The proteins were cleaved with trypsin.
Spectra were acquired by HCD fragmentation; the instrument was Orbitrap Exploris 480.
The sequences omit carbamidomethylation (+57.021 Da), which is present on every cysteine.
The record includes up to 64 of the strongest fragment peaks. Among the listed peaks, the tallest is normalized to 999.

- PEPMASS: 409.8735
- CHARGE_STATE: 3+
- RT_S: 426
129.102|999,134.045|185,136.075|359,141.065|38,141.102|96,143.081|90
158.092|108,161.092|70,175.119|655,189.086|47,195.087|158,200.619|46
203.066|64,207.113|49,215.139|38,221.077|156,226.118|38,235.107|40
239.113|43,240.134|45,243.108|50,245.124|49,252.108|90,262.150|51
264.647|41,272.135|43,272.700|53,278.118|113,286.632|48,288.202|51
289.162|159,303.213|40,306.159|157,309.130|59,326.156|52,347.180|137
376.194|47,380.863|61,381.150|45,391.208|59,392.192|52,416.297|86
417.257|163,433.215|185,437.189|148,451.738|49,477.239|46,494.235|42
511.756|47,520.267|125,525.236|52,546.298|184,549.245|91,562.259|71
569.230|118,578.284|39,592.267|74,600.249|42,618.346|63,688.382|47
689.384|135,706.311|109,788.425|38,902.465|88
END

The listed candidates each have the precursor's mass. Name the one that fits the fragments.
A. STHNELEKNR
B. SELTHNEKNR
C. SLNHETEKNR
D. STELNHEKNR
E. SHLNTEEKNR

The answer is STHNELEKNR, option A. Count of matched b and y ions: 10 for A, 4 for B, 4 for C, 6 for D and 4 for E.

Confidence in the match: near certain, 99%
Ions assigned:
mz,ion
175.119,y1
546.298,y4
417.257,y3
289.162,y2
347.180,y8 3+
520.267,y8 2+
569.230,b5
158.092,y1-NH3
902.465,y7
161.092,a2
380.863,y9 3+
451.738,y7 2+
511.756,y8-NH3 2+
189.086,b2
200.619,y3-NH3 2+
381.150,int. HNE
272.135,y2-NH3
494.235,int. HNEL
264.647,y4-H2O 2+
788.425,y6